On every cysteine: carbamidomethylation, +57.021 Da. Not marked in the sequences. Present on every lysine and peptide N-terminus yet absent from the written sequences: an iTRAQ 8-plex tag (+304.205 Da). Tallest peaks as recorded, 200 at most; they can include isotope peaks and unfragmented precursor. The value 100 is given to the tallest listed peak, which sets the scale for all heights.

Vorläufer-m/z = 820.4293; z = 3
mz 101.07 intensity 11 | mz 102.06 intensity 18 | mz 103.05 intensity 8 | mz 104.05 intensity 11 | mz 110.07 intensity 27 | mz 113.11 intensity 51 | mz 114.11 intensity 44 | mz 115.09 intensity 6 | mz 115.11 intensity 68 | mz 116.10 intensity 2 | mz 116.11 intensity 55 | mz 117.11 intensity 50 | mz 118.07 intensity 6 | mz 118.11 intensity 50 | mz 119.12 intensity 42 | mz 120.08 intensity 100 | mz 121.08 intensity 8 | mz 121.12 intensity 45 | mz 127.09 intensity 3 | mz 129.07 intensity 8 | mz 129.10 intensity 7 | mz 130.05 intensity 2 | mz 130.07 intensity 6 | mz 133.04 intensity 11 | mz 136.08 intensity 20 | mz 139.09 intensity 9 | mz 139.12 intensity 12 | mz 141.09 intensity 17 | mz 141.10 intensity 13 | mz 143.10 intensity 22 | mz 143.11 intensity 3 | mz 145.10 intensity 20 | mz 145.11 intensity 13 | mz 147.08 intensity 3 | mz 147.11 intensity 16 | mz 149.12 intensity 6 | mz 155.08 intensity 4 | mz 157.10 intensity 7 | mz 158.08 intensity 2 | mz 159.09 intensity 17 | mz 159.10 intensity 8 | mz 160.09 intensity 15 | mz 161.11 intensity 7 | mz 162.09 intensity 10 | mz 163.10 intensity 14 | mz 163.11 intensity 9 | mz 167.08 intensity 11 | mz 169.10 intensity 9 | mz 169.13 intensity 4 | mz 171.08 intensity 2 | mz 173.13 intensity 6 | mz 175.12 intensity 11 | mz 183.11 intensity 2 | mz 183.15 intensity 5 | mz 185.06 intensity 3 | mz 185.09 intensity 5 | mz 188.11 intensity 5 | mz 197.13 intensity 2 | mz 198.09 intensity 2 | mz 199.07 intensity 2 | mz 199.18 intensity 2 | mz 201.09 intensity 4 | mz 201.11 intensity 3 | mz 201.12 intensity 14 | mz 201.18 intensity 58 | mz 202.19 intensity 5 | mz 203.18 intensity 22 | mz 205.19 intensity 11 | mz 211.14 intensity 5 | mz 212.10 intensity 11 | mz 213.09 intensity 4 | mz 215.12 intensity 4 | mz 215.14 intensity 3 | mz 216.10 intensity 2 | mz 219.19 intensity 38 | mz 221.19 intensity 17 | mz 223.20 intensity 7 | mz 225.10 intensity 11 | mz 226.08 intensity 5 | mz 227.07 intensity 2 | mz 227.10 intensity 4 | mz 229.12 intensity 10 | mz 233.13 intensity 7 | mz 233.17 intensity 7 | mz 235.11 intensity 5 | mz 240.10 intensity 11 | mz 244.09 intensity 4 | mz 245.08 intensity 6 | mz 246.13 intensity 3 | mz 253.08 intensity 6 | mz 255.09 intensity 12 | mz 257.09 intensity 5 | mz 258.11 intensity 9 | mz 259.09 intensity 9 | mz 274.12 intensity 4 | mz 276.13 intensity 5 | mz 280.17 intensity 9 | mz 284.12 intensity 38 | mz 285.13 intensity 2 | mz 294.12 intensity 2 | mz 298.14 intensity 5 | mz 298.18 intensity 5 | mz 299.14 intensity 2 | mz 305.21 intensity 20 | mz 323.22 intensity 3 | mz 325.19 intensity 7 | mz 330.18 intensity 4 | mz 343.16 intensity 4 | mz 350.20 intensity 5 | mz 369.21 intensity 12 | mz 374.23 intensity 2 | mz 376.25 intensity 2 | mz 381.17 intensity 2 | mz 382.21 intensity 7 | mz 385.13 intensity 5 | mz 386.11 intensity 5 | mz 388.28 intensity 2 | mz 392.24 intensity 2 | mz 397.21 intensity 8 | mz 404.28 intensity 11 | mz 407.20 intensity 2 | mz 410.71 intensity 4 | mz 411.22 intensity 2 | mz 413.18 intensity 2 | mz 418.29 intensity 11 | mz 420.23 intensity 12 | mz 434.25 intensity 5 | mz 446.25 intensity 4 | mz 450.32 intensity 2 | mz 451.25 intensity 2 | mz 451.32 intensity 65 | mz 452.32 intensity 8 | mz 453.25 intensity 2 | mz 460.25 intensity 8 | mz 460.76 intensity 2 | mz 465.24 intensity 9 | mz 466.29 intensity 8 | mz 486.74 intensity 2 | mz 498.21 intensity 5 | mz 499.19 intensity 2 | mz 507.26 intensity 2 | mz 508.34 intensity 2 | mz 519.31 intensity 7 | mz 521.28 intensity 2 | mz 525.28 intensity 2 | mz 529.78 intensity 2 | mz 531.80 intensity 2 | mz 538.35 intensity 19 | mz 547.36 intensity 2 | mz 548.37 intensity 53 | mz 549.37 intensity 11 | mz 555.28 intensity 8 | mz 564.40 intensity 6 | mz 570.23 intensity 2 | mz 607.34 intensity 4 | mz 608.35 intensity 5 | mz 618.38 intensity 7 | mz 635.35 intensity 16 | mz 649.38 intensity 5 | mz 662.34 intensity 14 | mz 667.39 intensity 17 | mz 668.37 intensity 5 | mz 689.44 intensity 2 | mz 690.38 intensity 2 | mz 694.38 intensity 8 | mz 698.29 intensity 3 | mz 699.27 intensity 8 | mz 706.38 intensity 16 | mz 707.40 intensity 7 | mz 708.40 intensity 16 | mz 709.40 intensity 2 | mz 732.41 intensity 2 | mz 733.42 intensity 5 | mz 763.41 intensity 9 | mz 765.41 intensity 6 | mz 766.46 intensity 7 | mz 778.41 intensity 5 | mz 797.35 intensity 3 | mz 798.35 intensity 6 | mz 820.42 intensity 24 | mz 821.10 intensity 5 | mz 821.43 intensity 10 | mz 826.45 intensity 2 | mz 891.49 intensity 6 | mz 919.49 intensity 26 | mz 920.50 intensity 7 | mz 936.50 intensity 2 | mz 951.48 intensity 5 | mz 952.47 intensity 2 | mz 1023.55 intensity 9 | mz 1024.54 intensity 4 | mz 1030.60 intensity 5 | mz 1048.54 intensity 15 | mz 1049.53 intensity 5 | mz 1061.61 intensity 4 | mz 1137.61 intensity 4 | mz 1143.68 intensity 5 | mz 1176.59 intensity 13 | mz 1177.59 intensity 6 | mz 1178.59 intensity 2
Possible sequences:
- CGLAGGVEQFISDICPK (99%)
Elemental formula: C93[13C]14H175N27[15N]2O32S2
Precursor error: -6.1 ppm
Backbone bonds with an ion: 12 of 16
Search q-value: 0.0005
Protein's organism: Homo sapiens
Precursor neutral mass: 2458.266 Da
Matched peaks: 101.07 [immonium Q], 102.06 [immonium E], 113.11 [tag reporter], 114.11 [tag reporter], 115.11 [tag reporter], 116.10 [tag reporter], 116.11 [tag reporter], 117.11 [tag reporter], 118.11 [tag reporter], 119.12 [tag reporter], 121.12 [tag reporter], 133.04 [immonium C(cam)], 343.16 [internal GGVE], 451.32 [y1], 452.32 [y1 13C], 460.25 [y5-NH3++], 465.24 [b1], 548.37 [y2], 549.37 [y2 13C], 607.34 [a3], 635.35 [b3], 706.38 [b4], 708.40 [y3], 709.40 [y3 13C], 763.41 [b5], 919.49 [b7], 920.50 [b7 13C], 936.50 [y5], 1023.55 [y6], 1048.54 [b8], 1176.59 [b9], 1177.59 [b9 13C], 1178.59 [b9 13C2]

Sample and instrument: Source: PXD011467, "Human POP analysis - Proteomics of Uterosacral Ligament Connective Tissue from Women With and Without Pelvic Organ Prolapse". The material is from Homo sapiens. The sample: material: uterosacral ligament connective tissue. The protease here was trypsin. MS/MS acquired on Q Exactive.